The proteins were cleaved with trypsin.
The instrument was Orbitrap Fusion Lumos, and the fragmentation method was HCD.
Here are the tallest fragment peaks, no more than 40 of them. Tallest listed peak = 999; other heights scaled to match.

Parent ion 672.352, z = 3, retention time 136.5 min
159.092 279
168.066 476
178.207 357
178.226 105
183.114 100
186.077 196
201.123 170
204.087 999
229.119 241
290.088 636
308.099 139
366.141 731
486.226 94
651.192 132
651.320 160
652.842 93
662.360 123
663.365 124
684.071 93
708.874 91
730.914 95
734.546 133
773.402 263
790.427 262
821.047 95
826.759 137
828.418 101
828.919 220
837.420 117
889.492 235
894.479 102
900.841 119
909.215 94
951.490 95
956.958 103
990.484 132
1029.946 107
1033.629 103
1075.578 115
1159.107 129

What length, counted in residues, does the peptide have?
It has 17 residues.

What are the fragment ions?
  159.092 imm W
  773.402 y(13)^2+
  790.427 y(7)
  229.119 b(2)
  889.492 y(8)
  828.919 y(14)-NH3^2+
  201.123 a(2)
  662.360 y(6)
  837.420 y(14)^2+
  1075.578 y(9)
  828.418 y(14)-H2O^2+
  951.490 y(16)^2+
  708.874 y(12)^2+

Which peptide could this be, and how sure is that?
  LDLQEINNWVQAQMKGK, probability 99%

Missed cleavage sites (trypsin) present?
1, on the C-terminal side of K15.